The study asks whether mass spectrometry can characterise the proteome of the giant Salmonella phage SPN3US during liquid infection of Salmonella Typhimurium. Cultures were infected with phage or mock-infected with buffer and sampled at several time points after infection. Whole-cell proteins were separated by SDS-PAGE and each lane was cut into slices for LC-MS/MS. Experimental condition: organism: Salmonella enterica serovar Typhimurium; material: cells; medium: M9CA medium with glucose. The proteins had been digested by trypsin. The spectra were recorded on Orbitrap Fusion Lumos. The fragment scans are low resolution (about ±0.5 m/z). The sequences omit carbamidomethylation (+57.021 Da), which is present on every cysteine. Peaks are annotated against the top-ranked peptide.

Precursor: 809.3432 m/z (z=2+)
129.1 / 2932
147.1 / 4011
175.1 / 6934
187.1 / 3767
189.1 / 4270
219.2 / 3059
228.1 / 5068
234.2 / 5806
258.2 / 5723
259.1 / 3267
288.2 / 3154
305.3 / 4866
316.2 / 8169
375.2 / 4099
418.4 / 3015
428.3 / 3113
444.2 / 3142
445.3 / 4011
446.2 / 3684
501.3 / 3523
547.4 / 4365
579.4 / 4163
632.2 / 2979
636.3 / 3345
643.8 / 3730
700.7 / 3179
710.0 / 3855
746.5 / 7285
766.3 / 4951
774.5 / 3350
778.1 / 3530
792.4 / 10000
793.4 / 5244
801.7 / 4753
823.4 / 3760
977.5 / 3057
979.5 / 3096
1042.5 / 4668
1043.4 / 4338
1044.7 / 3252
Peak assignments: 147.1 (y1 +K), 234.2 (y2 +S), 305.3 (y3 +A), 418.4 (y4 +L), 547.4 (y5 +E), 823.4 (y7 +M(ox)E), 189.1 (b2 +ST), 375.2 (b4 +GE), 129.1 (y1-H2O), 228.1 (b3-H2O)
Sequence: STGEAMAM(ox)M(ox)EELASK
Confidence: about even
Not ruled out: STGEAM(ox)AMM(ox)EELASK (less likely); STGEAM(ox)AM(ox)MEELASK (less likely)
The doubt is over which residue is modified.